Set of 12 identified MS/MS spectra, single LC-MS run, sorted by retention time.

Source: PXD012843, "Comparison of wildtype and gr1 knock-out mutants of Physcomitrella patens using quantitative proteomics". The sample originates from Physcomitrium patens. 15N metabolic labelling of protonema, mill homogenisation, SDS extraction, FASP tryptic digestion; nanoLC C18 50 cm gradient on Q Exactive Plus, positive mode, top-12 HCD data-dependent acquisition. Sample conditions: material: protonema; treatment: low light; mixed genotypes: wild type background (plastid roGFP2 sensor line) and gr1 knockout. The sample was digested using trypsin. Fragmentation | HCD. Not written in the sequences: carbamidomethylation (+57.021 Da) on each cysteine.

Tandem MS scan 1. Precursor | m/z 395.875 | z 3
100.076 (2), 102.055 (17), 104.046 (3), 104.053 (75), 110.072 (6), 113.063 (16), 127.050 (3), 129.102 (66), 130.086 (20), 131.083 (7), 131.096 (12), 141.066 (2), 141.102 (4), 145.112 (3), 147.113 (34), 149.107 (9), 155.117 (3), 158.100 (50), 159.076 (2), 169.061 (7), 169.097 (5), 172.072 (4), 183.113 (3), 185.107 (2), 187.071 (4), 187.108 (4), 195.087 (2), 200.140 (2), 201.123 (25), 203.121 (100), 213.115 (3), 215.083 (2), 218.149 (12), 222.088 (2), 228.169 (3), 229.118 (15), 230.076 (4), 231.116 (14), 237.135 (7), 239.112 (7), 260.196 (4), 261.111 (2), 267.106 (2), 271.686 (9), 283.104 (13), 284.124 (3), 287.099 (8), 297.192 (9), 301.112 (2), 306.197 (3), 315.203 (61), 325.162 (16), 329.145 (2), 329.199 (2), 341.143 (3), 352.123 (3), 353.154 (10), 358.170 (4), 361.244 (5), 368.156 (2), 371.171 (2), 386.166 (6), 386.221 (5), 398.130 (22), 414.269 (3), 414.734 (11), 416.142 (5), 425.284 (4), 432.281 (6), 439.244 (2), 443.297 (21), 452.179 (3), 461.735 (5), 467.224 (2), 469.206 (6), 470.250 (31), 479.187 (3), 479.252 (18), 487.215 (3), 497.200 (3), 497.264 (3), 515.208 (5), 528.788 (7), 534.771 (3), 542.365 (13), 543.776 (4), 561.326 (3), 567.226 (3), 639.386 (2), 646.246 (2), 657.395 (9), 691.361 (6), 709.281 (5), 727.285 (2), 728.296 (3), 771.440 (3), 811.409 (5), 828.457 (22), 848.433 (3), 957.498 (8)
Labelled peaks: 129.102 [y1-18], 147.113 [y1], 201.123 [b2], 130.086 [y1-17], 102.055 [immonium E], 110.072 [immonium H], 432.281 [y4], 361.244 [y3], 260.196 [y2], 543.776 [y10^2], 848.433 [y8], 534.771 [y10-18^2], 414.269 [y4-18], 561.326 [y5], 183.113 [b2-18], 467.224 [b4]
Sequences that fit:
  VTHESAEATLK 90%
Mods: none; Elemental formula: C50H84N14O19; Explained intensity: 20%; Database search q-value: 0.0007

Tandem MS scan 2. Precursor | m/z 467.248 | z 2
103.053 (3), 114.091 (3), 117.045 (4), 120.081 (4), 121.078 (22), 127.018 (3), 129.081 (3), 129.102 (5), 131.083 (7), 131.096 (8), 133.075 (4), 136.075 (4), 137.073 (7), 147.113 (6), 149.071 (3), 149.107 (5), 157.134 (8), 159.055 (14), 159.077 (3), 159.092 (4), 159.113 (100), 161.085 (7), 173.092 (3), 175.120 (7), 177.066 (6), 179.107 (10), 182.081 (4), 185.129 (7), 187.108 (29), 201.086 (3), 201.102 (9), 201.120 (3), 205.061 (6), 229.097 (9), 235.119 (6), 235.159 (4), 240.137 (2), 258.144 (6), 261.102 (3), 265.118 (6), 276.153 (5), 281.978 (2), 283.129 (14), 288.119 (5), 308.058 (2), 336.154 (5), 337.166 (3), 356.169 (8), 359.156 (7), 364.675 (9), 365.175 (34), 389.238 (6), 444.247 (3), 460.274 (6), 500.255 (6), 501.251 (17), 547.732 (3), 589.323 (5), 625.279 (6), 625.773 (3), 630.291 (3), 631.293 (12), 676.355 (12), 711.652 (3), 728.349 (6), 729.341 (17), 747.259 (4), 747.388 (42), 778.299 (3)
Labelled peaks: 159.113 [a2], 747.388 [y7], 187.108 [b2], 676.355 [y6], 359.156 [int(ASEA)], 147.113 [y1], 460.274 [y4], 389.238 [y3], 258.144 [b3], 288.119 [int(ASE)], 129.102 [y1-18], 589.323 [y5], 276.153 [y2], 240.137 [b3-18]
Sequences that fit:
  SVASEALEK 99%
Mods: none; Elemental formula: C39H68N10O16; Explained intensity: 40%; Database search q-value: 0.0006; Protein match: NAD(P)H dehydrogenase (quinone) (LOC112274137, A9U3P8)

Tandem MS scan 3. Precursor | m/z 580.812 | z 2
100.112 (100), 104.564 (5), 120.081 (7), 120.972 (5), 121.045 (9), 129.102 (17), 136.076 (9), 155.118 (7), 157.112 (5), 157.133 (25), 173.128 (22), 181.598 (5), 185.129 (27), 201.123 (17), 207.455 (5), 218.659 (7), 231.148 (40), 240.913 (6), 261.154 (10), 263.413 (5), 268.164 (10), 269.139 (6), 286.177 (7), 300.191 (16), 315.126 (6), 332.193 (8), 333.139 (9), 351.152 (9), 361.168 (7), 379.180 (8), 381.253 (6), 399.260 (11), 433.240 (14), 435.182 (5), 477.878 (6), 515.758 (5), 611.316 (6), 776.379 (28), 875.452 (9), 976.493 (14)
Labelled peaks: 776.379 [y7], 185.129 [b2], 157.133 [a2], 129.102 [y1-18], 976.493 [y9], 433.240 [y4], 261.154 [y2], 268.164 [b3-18], 875.452 [y8], 332.193 [y3], 286.177 [b3], 515.758 [y10-17^2]
Sequences that fit:
  LATVDEVTANK 99%
Mods: none; Elemental formula: C49H85N13O19; Explained intensity: 33%; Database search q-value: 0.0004; Protein match: Uncharacterized protein (LOC112293626, A0A2K1J972)

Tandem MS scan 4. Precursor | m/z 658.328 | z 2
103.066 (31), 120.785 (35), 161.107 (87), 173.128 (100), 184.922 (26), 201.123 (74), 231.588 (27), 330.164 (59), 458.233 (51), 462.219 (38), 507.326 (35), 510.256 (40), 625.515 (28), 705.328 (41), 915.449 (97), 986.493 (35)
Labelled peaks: 173.128 [a2], 915.449 [y9], 201.123 [b2], 330.164 [b3], 458.233 [y9^2], 705.328 [y7], 986.493 [y10]
Sequences that fit:
  SLEAPLNGNDASK 90%
Mods: none; Elemental formula: C54H90N16O22; Explained intensity: 57%; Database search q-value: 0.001; Protein match: Uncharacterized protein (LOC112296090, A0A2K1IYQ9)

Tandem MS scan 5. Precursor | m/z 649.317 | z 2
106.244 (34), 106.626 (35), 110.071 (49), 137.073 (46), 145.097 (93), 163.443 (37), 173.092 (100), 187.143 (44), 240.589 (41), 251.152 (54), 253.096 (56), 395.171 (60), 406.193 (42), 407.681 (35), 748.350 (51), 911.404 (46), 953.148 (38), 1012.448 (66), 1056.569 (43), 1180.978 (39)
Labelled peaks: 173.092 [b2], 145.097 [a2], 1012.448 [y9], 748.350 [y7], 911.404 [y8], 406.193 [y4]
Sequences that fit:
  TAITYIDNSDGK 90%
Mods: none; Elemental formula: C55H88N14O22; Explained intensity: 39%; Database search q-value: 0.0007; Protein match: Plasma membrane ATPase (LOC112290448, A0A2K1JL92)

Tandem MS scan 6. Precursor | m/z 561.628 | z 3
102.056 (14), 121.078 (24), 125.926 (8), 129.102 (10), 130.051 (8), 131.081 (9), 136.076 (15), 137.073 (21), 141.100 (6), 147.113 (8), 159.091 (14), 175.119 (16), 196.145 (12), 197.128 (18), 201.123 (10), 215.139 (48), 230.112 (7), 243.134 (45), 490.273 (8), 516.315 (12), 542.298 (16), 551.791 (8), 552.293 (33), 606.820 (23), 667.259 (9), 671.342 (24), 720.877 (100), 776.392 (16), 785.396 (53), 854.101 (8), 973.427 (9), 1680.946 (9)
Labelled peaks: 720.877 [y12^2], 785.396 [y13^2], 215.139 [a2], 243.134 [b2], 671.342 [y11^2], 606.820 [y10^2], 542.298 [y9^2], 776.392 [y13-18^2], 175.119 [y1], 102.056 [immonium E], 516.315 [y4]
Sequences that fit:
  IEVEEERNPAVIER 99%
Mods: none; Elemental formula: C71H119N21O26; Explained intensity: 59%; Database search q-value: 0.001; Protein match: Proteasome subunit alpha type (LOC112277382, A9SWP3)

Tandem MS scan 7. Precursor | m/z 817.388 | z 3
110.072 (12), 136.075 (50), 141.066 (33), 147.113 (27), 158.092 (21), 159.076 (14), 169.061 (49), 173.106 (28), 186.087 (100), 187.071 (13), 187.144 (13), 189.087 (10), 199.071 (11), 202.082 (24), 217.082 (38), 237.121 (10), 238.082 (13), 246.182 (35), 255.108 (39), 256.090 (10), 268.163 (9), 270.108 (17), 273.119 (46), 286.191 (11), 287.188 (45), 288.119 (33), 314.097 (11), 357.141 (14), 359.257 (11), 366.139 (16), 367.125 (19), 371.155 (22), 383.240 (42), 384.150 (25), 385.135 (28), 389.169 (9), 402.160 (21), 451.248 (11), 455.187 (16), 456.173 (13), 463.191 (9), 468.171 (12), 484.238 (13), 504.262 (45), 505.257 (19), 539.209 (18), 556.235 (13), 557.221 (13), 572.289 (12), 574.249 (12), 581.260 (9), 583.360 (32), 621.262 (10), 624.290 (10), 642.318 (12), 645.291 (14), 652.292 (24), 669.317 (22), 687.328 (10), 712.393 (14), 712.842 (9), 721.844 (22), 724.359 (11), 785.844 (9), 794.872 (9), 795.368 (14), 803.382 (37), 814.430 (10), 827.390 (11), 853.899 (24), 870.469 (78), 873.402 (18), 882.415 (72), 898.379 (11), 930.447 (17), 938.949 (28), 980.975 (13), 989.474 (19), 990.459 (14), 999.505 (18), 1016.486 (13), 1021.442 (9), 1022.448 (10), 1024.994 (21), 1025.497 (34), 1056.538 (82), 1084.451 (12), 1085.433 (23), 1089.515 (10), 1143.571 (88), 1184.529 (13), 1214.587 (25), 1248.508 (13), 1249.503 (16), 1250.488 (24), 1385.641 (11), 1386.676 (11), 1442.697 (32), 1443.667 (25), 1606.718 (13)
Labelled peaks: 186.087 [b2], 1143.571 [y11], 1056.538 [y10], 870.469 [y8], 882.415 [y18^2], 136.075 [immonium Y], 169.061 [b2-17], 273.119 [b3], 383.240 [y3], 255.108 [b3-18], 217.082 [int(SE)], 803.382 [y16^2], 246.182 [y2], 1025.497 [y21^2 13C], 141.066 [int(GT-18)], 288.119 [int(SEA)], 1442.697 [y15], 583.360 [y5], 938.949 [y19^2], 385.135 [b4-17], 147.113 [y1], 384.150 [b4-18], 1214.587 [y12], 853.899 [y17^2], 202.082 [int(NS)], 669.317 [b7-18], 721.844 [y15^2], 158.092 [a2], 1024.994 [y21^2], 402.160 [b4], 989.474 [y20^2], 873.402 [y18-18^2], 999.505 [y9], 930.447 [y19-17^2], 270.108 [int(SEA-18)], 455.187 [b5-18], 159.076 [int(GT)], 990.459 [b10-18], 795.368 [y16-17^2 13C], 712.393 [y6], 557.221 [b6-17], 187.071 [int(GE)], 556.235 [b6-18], 1016.486 [y21-17^2], 456.173 [b5-17], 980.975 [y20-17^2], 574.249 [b6], 572.289 [y11^2], 110.072 [immonium H], 1385.641 [y14], 199.071 [int(SE-18)], 827.390 [b9-18], 256.090 [b3-17], 687.328 [b7], 1089.515 [y22^2], 189.087 [int(SE-28)], 389.169 [int(SEAT)], 712.842 [y15-18^2], 794.872 [y16-17^2]
Sequences that fit:
  ANSEATLGTYGGNASGEGTESLHVK 99%
Mods: none; Elemental formula: C101H160N30O41; Explained intensity: 71%; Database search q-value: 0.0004; Protein match: Fructose-bisphosphate aldolase (LOC112286803, A9SKS8)

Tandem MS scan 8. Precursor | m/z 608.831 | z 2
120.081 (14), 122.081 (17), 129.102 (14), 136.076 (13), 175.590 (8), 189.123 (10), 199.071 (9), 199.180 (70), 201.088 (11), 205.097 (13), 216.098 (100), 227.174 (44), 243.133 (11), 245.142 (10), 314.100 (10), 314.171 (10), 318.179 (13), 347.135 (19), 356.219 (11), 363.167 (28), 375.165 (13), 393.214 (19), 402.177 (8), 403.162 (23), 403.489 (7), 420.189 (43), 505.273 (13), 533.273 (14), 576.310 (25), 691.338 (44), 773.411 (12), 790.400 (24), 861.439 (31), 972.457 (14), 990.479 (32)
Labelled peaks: 199.180 [a2], 227.174 [b2], 691.338 [y7], 990.479 [y10], 861.439 [y9], 576.310 [y6], 790.400 [y8], 972.457 [y10-18], 356.219 [b3], 314.171 [int(LEA)]
Sequences that fit:
  LLEAVDGTVGSR 90%
Mods: none; Elemental formula: C51H89N15O19; Explained intensity: 40%; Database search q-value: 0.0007; Protein match: Uncharacterized protein (LOC112288816, A0A2K1JT76)

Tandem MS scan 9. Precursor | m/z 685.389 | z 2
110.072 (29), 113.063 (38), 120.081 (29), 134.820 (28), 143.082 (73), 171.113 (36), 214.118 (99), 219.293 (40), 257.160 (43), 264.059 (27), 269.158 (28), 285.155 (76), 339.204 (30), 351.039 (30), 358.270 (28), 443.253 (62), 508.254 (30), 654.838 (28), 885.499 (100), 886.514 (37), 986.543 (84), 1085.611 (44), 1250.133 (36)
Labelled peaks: 885.499 [y9], 214.118 [b3], 986.543 [y10], 285.155 [b4], 143.082 [b2], 443.253 [y9^2], 1085.611 [y11], 257.160 [a4], 171.113 [int(AV)]
Sequences that fit:
  AAAAVTPEGGLTIAK 90%
Mods: none; Elemental formula: C60H104N16O20; Explained intensity: 59%; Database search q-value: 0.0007; Protein match: Uncharacterized protein (LOC112274364, A0A2K1IS33)

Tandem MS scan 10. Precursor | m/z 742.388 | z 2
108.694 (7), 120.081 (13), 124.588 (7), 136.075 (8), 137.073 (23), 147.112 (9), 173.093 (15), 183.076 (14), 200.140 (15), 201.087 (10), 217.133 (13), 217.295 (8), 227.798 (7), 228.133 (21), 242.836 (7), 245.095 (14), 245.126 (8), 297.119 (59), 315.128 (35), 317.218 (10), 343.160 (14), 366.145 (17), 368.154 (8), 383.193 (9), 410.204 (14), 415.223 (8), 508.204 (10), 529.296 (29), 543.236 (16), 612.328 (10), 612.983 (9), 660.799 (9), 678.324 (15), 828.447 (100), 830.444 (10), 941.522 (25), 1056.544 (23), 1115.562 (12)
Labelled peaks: 828.447 [y8], 297.119 [b3-18], 315.128 [b3], 529.296 [y5], 941.522 [y9], 1056.544 [y10], 228.133 [int(NL)], 543.236 [b5], 173.093 [a2], 200.140 [int(NL-28)], 343.160 [int(NLD)], 410.204 [b4-18], 183.076 [b2-18], 612.328 [y6-18], 317.218 [y3], 201.087 [b2], 147.112 [y1], 383.193 [int(PDAV)], 415.223 [y4-17]
Sequences that fit:
  EANLDLPTTPDAVK 99%
Mods: none; Elemental formula: C64H106N16O24; Explained intensity: 68%; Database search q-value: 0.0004; Protein match: Glutamate decarboxylase (LOC112291391, A0A2K1JIQ4)

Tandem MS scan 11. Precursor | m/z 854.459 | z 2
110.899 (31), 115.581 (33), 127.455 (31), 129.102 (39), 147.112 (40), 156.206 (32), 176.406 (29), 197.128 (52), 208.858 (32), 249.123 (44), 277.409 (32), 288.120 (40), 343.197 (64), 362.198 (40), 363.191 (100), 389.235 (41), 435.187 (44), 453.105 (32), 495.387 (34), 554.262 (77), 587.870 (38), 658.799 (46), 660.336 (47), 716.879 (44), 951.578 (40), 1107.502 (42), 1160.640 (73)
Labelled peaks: 554.262 [b10^2], 1160.640 [y10], 660.336 [b12^2], 716.879 [b13^2], 435.187 [b4], 1107.502 [b10], 389.235 [y3], 147.112 [y1], 288.120 [b3], 129.102 [y1-18]
Sequences that fit:
  ASEFIHDVAHIVLEK 99%
Mods: none; Elemental formula: C78H122N20O23; Explained intensity: 41%; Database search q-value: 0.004; Protein match: Uncharacterized protein (LOC112281545, A9TQB2)

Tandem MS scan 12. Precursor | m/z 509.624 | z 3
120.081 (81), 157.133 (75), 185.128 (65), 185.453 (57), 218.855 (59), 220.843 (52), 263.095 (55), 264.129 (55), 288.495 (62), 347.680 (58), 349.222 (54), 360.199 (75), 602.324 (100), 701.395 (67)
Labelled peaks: 602.324 [y5], 360.199 [y3], 157.133 [a2], 701.395 [y6], 185.128 [b2]
Sequences that fit:
  AILGEGATLVLEGQR 90%
Mods: none; Elemental formula: C66H115N19O22; Explained intensity: 42%; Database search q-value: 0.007